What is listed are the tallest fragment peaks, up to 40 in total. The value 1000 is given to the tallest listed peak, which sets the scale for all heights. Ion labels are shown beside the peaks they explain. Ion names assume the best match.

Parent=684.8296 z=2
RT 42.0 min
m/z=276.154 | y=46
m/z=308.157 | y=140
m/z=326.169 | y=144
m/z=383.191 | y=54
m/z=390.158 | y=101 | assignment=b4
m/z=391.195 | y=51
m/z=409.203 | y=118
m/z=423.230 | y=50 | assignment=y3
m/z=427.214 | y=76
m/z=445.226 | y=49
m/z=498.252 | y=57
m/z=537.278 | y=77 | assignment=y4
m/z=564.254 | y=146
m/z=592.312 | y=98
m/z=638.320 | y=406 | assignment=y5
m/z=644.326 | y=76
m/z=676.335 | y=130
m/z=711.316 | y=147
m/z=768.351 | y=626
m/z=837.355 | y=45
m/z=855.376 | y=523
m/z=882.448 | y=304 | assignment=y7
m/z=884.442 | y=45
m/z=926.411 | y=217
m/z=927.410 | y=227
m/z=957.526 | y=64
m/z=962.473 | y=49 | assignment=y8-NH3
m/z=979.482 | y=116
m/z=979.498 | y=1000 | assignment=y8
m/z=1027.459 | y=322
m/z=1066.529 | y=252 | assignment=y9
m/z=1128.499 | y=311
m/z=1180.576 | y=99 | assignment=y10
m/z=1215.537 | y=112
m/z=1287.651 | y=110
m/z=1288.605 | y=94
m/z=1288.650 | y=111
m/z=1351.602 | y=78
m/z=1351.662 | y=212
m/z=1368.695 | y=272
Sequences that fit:
* TSNSPLMTNTFR 99%
Modifications: none
Monoisotopic mass: 1367.6503 Da
Backbone bonds with an ion: 7 of 11
Neutral mass: 1367.645 Da
Residues the ladder does not order: T1-S2, L6-M7, T10-R12

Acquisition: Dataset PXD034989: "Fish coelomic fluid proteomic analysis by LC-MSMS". For digestion, trypsin was used. Measurements were performed with timsTOF Pro as the instrument.